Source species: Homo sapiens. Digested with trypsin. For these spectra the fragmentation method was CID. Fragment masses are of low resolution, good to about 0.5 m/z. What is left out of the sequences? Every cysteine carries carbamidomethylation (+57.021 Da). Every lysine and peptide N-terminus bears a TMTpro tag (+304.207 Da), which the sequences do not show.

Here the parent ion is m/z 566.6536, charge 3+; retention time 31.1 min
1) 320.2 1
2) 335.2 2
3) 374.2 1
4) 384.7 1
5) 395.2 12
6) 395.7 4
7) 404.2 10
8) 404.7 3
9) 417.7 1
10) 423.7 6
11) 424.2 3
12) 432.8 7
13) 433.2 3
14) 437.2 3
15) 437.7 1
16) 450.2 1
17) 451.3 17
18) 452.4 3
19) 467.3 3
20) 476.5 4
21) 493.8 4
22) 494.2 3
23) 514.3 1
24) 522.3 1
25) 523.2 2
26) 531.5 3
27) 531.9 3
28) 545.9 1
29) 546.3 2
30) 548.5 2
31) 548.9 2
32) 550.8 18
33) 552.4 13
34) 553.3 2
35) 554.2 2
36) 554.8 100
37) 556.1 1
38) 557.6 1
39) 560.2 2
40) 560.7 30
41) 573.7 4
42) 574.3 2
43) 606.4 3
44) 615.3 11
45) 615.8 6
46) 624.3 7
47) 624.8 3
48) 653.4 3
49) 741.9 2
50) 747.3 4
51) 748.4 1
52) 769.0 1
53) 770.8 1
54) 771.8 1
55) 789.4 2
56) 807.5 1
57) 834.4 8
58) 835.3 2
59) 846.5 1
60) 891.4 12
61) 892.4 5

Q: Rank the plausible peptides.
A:
1. QQWSGPGTTK (0.99)

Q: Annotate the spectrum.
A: 395.2 [y5-H2O^2+]; 404.2 [y5^2+]; 432.8 [y6^2+]; 437.2 [b5-H2O^2+]; 451.3 [y1]; 452.4 [y1 iso1]; 476.5 [y7^2+]; 523.2 [b7^2+]; 552.4 [y2]; 553.3 [y2 iso1]; 560.7 [precursor-H2O^3+]; 573.7 [b8^2+]; 615.3 [b9-H2O^2+]; 653.4 [y3]; 747.3 [b3]; 748.4 [b3 iso1]; 834.4 [b4]; 835.3 [b4 iso1]; 891.4 [b5]; 892.4 [b5 iso1]

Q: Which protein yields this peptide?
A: ADP-ribosyl cyclase/cyclic ADP-ribose hydrolase 1 (CD38, P28907), residues 48 to 57.

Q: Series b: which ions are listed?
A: b3, b4, b5, b7 and b8.

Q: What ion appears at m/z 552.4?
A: What appears at m/z 552.4 is y2, namely the last 2 residues (TK), charge 1+.